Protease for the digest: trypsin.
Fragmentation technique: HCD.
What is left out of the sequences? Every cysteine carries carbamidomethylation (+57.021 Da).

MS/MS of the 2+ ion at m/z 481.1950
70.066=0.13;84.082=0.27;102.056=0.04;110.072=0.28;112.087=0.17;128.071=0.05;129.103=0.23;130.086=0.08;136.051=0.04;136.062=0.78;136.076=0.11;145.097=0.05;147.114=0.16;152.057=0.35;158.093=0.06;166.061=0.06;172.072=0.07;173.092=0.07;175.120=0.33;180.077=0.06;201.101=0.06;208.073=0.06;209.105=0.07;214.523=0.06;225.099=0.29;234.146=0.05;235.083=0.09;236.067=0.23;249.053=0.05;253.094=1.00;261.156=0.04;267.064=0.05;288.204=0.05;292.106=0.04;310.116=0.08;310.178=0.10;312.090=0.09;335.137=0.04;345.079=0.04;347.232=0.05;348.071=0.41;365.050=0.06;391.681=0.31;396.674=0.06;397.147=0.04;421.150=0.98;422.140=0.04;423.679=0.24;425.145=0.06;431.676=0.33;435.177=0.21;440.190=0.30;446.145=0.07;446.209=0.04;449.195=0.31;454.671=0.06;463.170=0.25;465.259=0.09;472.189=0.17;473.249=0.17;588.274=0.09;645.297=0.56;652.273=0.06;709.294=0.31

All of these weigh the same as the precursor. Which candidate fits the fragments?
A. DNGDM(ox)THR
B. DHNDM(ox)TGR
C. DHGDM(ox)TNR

C - DHGDM(ox)TNR. Counting the matched b and y ions gives 2 for A, 4 for B and 7 for C.

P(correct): 0.99
Fragment matches: 110.072 is immonium H, 112.087 is immonium R-NH3, 158.093 is y1-NH3, 175.120 is y1, 225.099 is a2, 235.083 is b2-H2O, 253.094 is b2, 292.106 is b3-H2O, 310.116 is b3, 391.681 is y7-CH4SO++, 397.147 is a4, 423.679 is y7++, 425.145 is b4, 449.195 is p-CH4SO++, 472.189 is p-H2O++, 473.249 is y4-CH4SO, 588.274 is y5-CH4SO, 645.297 is y6-CH4SO, 652.273 is y5, 709.294 is y6